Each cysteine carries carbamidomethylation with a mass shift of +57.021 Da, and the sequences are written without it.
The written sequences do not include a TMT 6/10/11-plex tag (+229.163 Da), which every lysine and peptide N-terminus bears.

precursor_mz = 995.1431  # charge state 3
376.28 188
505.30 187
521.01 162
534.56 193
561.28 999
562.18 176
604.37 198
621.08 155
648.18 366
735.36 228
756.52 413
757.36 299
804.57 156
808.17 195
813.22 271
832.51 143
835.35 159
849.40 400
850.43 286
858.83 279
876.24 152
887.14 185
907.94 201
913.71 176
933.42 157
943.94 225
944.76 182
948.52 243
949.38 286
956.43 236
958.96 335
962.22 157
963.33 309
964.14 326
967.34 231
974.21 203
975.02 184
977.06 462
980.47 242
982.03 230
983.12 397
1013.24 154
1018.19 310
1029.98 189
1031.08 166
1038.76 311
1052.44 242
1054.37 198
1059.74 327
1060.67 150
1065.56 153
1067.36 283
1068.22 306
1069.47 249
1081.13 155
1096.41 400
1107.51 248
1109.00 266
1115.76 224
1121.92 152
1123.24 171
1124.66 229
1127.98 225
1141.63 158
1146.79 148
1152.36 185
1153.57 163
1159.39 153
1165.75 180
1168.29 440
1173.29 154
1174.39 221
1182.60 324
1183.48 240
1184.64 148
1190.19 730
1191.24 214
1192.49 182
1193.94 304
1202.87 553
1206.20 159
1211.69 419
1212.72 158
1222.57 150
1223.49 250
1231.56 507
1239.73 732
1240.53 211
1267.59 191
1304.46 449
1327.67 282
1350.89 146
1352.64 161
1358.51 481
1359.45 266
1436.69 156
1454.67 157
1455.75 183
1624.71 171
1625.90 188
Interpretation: IM[Oxidation]QSSSEVGYDAMAGDFVN[Deamidated]MVEK
Probability: 20%
Also possible: IM[Oxidation]QSSSEVGYDAMAGDFVNMVEK at M+1 - 20%; IM[Oxidation]Q[Deamidated]SSSEVGYDAMAGDFVNMVEK - 15%
Fragment assignments (best match): 376.28 = y1, 505.30 = y2, 604.37 = y3, 735.36 = y4, 949.38 = y6, 1211.69 = y8, 1107.51 = b8, 1327.67 = b10, 887.14 = b15²⁺, 1018.19 = b17²⁺, 1304.46 = b22²⁺, 849.40 = b14-H2O²⁺, 1096.41 = y7 or y18²⁺, 1212.72 = y8 13C

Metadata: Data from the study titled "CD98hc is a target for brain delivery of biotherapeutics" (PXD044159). The sample derives from Homo sapiens. Proteins were subjected to digestion with trypsin. Instrument: Orbitrap Fusion (fragmentation by CID). Fragment masses are of low resolution, good to about 0.5 m/z.